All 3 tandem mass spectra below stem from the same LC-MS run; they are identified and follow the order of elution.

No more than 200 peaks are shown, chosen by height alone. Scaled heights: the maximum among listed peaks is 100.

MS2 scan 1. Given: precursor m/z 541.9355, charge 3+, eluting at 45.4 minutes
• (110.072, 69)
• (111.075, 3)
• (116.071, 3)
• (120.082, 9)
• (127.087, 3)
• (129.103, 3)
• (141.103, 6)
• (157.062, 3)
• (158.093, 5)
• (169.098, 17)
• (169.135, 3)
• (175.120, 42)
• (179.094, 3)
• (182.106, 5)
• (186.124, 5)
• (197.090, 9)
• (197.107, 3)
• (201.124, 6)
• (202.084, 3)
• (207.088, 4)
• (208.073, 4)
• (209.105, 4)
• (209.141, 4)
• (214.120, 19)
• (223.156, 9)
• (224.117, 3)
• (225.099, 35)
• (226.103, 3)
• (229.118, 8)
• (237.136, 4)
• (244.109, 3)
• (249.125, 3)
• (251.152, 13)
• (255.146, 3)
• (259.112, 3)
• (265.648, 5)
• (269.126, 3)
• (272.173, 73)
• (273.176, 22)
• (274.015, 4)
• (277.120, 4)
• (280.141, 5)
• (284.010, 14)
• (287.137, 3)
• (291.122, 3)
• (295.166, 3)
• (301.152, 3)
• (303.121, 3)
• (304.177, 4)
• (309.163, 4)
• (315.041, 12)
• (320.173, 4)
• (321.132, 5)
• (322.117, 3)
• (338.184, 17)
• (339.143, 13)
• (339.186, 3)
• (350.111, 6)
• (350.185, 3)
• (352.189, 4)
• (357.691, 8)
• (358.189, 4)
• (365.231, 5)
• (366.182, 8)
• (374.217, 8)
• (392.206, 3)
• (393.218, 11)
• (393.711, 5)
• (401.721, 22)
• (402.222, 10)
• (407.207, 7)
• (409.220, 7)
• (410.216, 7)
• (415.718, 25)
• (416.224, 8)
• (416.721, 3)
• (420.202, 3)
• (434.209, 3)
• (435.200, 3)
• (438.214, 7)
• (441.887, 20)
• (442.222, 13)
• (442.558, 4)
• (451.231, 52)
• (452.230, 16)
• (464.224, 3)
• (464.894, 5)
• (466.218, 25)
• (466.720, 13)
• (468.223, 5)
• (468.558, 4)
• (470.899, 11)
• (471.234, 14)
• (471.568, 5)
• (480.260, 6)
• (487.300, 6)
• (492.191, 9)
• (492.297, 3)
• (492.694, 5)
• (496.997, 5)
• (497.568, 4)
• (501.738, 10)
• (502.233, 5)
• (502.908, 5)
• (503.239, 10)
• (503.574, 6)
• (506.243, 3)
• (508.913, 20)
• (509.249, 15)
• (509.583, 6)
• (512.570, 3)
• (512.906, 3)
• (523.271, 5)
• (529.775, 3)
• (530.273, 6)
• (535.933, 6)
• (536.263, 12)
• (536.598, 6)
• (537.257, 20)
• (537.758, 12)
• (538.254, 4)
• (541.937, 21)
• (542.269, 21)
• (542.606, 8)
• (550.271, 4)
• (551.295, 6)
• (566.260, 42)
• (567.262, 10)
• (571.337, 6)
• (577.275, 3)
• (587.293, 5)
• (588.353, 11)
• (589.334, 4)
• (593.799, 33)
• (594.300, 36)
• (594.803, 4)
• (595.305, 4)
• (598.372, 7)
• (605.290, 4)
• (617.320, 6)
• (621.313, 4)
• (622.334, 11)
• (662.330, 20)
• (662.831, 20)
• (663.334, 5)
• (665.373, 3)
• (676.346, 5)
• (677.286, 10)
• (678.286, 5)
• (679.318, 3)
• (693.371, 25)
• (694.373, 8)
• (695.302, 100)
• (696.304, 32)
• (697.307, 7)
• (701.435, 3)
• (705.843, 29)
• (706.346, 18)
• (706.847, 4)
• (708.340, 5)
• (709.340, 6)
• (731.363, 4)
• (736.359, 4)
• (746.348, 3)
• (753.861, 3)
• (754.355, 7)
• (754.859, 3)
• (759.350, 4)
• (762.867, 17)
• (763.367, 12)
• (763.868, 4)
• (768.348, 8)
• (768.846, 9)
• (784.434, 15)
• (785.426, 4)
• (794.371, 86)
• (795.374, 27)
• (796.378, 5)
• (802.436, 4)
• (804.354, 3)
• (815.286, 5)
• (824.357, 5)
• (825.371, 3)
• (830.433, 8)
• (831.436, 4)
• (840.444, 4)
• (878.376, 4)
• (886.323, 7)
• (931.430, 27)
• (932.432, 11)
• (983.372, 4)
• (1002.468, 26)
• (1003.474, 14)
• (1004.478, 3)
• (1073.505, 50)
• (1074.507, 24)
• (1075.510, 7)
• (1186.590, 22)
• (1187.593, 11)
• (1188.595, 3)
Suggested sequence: VNSHLAAHVEDFER
Match probability: 0.99
Calculated mass: 1622.7801 Da
Precursor mass error: +2.8 ppm
Explained peaks:
| m/z | ion |
|---|---|
| 175.120 | y1 |
| 451.231 | y3 |
| 566.260 | y4 |
| 695.302 | y5 |
| 794.371 | y6 |
| 931.430 | y7 |
| 466.218 | y7^2+ |
| 1002.468 | y8 |
| 501.738 | y8^2+ |
| 1073.505 | y9 |
| 537.257 | y9^2+ |
| 1186.590 | y10 |
| 593.799 | y10^2+ |
| 662.330 | y11^2+ |
| 441.887 | y11^3+ |
| 705.843 | y12^2+ |
| 470.899 | y12^3+ |
| 762.867 | y13^2+ |
| 508.913 | y13^3+ |
| 214.120 | b2 |
| 301.152 | b3 |
| 438.214 | b4 |
| 551.295 | b5 |
| 622.334 | b6 |
| 693.371 | b7 |
| 830.433 | b8 |
| 415.718 | b8^2+ |
| 529.775 | b10^2+ |
| 587.293 | b11^2+ |
| 158.093 | y1-17 |
| 287.137 | y2-17 |
| 434.209 | y3-17 |
| 677.286 | y5-18 |
| 753.861 | y13-18^2+ |
| 754.355 | y13-17^2+ |
| 197.090 | b2-17 |
| 420.202 | b4-18 |
| 676.346 | b7-17 |
| 338.184 | b7-18^2+ |
| 407.207 | b8-17^2+ |
| 186.124 | a2 |
| 410.216 | a4 |
| 665.373 | a7 |
| 802.436 | a8 |
| 535.933 | prec-18^3+ |
| 536.263 | prec-17^3+ |
| 541.937 | prec^3+ |
| 201.124 | int VE-28 |
| 202.084 | int NS |
| 207.088 | int SH-18 |
| 209.105 | int AH |
| 209.141 | int HV-28 |
| 223.156 | int HL-28 |
| 225.099 | int SH |
| 229.118 | int VE |
| 237.136 | int HV |
| 249.125 | int FE-28 |
| 251.152 | int HL |
| 277.120 | int FE |
| 280.141 | int AAH |
| 321.132 | int NSH-18 |
| 339.143 | int NSH |
| 409.220 | int SHLA |
| 452.230 | int NSHL |
| 110.072 | H immonium |
| 120.082 | F immonium |
| 111.075 | H immonium isotope |
| 226.103 | int SH isotope |
| 416.224 | b8^2+ isotope |
| 442.222 | y11^3+ isotope |
| 442.558 | y11^3+ 2nd isotope |
| 466.720 | y7^2+ isotope |
| 471.234 | y12^3+ isotope |
| 471.568 | y12^3+ 2nd isotope |
| 509.249 | y13^3+ isotope |
| 509.583 | y13^3+ 2nd isotope |
| 536.598 | prec-17^3+ isotope |
| 537.758 | y9^2+ isotope |
| 542.269 | prec^3+ isotope |
| 542.606 | prec^3+ 2nd isotope |
| 567.262 | y4 isotope |
| 594.300 | y10^2+ isotope |
| 594.803 | y10^2+ 2nd isotope |
| 595.305 | y10^2+ 3rd isotope |
| 662.831 | y11^2+ isotope |
| 663.334 | y11^2+ 2nd isotope |
| 678.286 | y5-18 isotope |
| 694.373 | b7 isotope |
| 696.304 | y5 isotope |
| 697.307 | y5 2nd isotope |
| 706.346 | y12^2+ isotope |
| 706.847 | y12^2+ 2nd isotope |
| 754.859 | y13-17^2+ isotope |
| 763.367 | y13^2+ isotope |
| 763.868 | y13^2+ 2nd isotope |
| 795.374 | y6 isotope |
| 796.378 | y6 2nd isotope |
| 831.436 | b8 isotope |
| 932.432 | y7 isotope |
| 1003.474 | y8 isotope |
| 1004.478 | y8 2nd isotope |
| 1074.507 | y9 isotope |
| 1075.510 | y9 2nd isotope |
| 1187.593 | y10 isotope |
| 1188.595 | y10 2nd isotope |

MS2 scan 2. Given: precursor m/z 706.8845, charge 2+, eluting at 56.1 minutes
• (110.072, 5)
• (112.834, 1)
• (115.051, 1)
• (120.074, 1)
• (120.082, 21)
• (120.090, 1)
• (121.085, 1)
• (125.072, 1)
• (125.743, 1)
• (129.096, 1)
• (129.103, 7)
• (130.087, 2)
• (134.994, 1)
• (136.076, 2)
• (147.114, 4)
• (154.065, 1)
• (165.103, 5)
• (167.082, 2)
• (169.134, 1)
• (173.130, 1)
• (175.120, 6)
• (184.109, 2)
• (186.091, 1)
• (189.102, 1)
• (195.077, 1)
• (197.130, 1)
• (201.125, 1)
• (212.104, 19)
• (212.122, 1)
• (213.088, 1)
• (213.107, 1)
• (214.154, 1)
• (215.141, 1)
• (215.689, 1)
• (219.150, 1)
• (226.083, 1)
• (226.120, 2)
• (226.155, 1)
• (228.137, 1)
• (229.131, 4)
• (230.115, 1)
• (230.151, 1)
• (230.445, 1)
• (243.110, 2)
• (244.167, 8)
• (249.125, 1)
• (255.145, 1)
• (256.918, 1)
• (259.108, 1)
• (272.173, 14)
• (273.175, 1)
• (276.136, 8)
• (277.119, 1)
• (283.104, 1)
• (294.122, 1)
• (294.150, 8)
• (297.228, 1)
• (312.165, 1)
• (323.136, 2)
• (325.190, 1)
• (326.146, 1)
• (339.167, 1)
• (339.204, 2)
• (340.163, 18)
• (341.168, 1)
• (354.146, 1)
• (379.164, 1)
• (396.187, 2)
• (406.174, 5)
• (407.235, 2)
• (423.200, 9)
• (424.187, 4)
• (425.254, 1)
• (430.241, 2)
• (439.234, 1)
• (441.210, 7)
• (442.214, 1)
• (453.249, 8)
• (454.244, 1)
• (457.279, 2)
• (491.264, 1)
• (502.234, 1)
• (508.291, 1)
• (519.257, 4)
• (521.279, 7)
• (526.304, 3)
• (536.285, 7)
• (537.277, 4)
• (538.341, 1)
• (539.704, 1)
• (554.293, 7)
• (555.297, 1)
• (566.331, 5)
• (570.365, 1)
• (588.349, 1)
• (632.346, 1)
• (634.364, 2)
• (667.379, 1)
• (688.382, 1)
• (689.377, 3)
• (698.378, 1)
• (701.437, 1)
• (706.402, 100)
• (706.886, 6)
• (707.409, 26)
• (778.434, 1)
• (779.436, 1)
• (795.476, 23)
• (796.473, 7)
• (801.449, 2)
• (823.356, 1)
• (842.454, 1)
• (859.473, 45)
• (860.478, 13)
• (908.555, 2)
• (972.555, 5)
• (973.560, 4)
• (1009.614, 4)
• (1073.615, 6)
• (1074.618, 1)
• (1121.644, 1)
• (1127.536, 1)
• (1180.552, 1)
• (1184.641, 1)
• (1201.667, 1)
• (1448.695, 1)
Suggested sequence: PNQTLPQLNIM[Oxidation]K
Match probability: 0.99
Calculated mass: 1411.7493 Da
Precursor mass error: +3.6 ppm
Explained peaks:
| m/z | ion |
|---|---|
| 147.114 | y1 |
| 294.150 | y2 |
| 407.235 | y3 |
| 521.279 | y4 |
| 634.364 | y5 |
| 859.473 | y7 |
| 430.241 | y7^2+ |
| 972.555 | y8 |
| 1073.615 | y9 |
| 1201.667 | y10 |
| 212.104 | b2 |
| 340.163 | b3 |
| 441.210 | b4 |
| 554.293 | b5 |
| 129.103 | y1-18 |
| 130.087 | y1-17 |
| 230.151 | y2-64 |
| 277.119 | y2-17 |
| 457.279 | y4-64 |
| 570.365 | y5-64 |
| 795.476 | y7-64 |
| 842.454 | y7-17 |
| 908.555 | y8-64 |
| 1009.614 | y9-64 |
| 1184.641 | y10-17 |
| 195.077 | b2-17 |
| 323.136 | b3-17 |
| 423.200 | b4-18 |
| 424.187 | b4-17 |
| 536.285 | b5-18 |
| 184.109 | a2 |
| 312.165 | a3 |
| 526.304 | a5 |
| 698.378 | prec-17^2+ |
| 706.886 | prec^2+ |
| 197.130 | int TL-18 |
| 215.141 | int TL |
| 226.120 | int PQ |
| 228.137 | int LN |
| 230.115 | int QT |
| 243.110 | int NQ |
| 339.204 | int LPQ |
| 453.249 | int PQLN |
| 566.331 | int PQLNI |
| 213.107 | b2 isotope |
| 341.168 | b3 isotope |
| 442.214 | b4 isotope |
| 555.297 | b5 isotope |
| 796.473 | y7-64 isotope |
| 860.478 | y7 isotope |
| 973.560 | y8 isotope |
| 1074.618 | y9 isotope |

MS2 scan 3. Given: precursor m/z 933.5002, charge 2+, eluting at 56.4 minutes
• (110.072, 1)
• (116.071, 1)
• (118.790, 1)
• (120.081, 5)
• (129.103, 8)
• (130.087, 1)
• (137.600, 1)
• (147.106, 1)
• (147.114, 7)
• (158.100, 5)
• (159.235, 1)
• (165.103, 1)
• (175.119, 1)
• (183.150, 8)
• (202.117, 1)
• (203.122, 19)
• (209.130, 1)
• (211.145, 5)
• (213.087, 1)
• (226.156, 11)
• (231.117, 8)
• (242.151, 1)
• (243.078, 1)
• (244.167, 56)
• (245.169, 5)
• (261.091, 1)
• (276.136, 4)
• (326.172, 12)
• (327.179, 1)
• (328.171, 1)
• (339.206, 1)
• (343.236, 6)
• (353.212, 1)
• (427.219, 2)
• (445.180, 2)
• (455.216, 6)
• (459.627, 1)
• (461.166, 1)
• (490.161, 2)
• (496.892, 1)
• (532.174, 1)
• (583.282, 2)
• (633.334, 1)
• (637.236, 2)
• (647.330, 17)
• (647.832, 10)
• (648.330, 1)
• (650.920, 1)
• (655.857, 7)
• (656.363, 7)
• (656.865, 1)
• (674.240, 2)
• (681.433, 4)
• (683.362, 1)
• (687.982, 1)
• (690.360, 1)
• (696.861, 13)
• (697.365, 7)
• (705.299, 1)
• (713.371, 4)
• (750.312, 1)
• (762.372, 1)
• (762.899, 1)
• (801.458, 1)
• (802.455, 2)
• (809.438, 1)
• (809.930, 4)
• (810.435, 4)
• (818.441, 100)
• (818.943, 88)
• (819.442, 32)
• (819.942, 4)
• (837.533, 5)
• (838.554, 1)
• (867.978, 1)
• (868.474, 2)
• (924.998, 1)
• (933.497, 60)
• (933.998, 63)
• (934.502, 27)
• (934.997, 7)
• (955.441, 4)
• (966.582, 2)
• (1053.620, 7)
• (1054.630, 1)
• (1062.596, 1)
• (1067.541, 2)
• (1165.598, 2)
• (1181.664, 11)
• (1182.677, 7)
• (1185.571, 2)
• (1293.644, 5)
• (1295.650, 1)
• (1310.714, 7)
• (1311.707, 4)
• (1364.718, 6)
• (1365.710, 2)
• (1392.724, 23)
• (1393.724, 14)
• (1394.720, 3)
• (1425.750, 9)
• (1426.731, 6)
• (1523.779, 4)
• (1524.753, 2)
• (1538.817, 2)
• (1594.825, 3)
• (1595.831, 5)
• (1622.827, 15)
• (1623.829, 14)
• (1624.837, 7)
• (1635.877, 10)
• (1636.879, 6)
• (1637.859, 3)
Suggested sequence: MVPLDEGASERPLQVPK
Match probability: 0.99
Calculated mass: 1864.9717 Da
Precursor mass error: +7.6 ppm
Explained peaks:
| m/z | ion |
|---|---|
| 147.114 | y1 |
| 244.167 | y2 |
| 343.236 | y3 |
| 681.433 | y6 |
| 837.533 | y7 |
| 966.582 | y8 |
| 1053.620 | y9 |
| 1181.664 | y11 |
| 1310.714 | y12 |
| 655.857 | y12^2+ |
| 1425.750 | y13 |
| 713.371 | y13^2+ |
| 1538.817 | y14 |
| 1635.877 | y15 |
| 818.441 | y15^2+ |
| 867.978 | y16^2+ |
| 231.117 | b2 |
| 328.171 | b3 |
| 1185.571 | b11 |
| 1622.827 | b15 |
| 129.103 | y1-18 |
| 130.087 | y1-17 |
| 226.156 | y2-18 |
| 809.438 | y15-18^2+ |
| 809.930 | y15-17^2+ |
| 203.122 | a2 |
| 1594.825 | a15 |
| 933.497 | prec^2+ |
| 183.150 | int PL-28 |
| 211.145 | int PL |
| 242.151 | int LQ |
| 326.172 | int PLD |
| 339.206 | int PLQ |
| 455.216 | int PLDE |
| 245.169 | y2 isotope |
| 327.179 | int PLD isotope |
| 656.363 | y12^2+ isotope |
| 656.865 | y12^2+ 2nd isotope |
| 810.435 | y15-17^2+ isotope |
| 818.943 | y15^2+ isotope |
| 819.442 | y15^2+ 2nd isotope |
| 819.942 | y15^2+ 3rd isotope |
| 868.474 | y16^2+ isotope |
| 933.998 | prec^2+ isotope |
| 934.502 | prec^2+ 2nd isotope |
| 934.997 | prec^2+ 3rd isotope |
| 1054.630 | y9 isotope |
| 1182.677 | y11 isotope |
| 1311.707 | y12 isotope |
| 1595.831 | a15 isotope |
| 1623.829 | b15 isotope |
| 1624.837 | b15 2nd isotope |
| 1636.879 | y15 isotope |

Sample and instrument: Species sampled: Homo sapiens. Fragmentation = HCD.